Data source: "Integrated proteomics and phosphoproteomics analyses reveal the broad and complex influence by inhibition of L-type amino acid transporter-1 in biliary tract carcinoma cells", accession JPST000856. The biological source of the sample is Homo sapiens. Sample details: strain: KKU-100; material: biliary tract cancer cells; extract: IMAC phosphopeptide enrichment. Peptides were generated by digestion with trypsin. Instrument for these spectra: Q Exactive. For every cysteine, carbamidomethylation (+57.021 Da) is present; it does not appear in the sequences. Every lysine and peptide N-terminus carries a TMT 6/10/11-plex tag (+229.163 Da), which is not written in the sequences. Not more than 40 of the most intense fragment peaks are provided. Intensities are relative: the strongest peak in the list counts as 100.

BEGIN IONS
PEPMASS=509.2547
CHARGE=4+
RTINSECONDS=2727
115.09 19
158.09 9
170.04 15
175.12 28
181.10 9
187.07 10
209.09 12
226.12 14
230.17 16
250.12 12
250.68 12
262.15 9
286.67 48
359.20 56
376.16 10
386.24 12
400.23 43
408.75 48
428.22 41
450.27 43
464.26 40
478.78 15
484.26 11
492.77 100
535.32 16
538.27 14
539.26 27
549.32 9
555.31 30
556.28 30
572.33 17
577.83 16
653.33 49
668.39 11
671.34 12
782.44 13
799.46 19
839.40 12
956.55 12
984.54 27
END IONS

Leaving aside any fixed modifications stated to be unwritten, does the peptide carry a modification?
Yes, the peptide has phosphorylation on S13.

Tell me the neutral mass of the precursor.
A neutral mass of 2032.990 Da follows from (m/z − 1.00728) × 4.

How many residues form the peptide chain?
A total of 16 residues.

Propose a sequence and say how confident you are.
RADLNQGIGEPQS[Phospho]PSR
ID confidence: 0.99

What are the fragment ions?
{"175.12": "y1", "262.15": "y2", "359.20": "y3", "376.16": "y6^2", "572.33": "b3", "286.67": "b3^2", "799.46": "b5", "400.23": "b5^2", "464.26": "b6^2", "984.54": "b7", "492.77": "b7^2", "549.32": "b8^2", "577.83": "b9^2", "158.09": "y1-NH3", "428.22": "y4-H3PO4", "556.28": "y5-H3PO4", "653.33": "y6-H3PO4", "839.40": "y8-H3PO4", "555.31": "b3-NH3", "668.39": "b4-NH3", "782.44": "b5-NH3", "484.26": "b7-NH3^2", "956.55": "a7", "187.07": "int AD", "226.12": "int PQ", "230.17": "cleaved tag"}

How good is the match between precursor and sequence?
Theory gives m/z 509.2546; the error is then +0.1 ppm.

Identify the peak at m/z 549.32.
Peak at m/z 549.32, assigned b8^2: the first 8 residues (RADLNQGI), charge 2+.

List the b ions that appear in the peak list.
b3, b5, b6, b7, b8 and b9.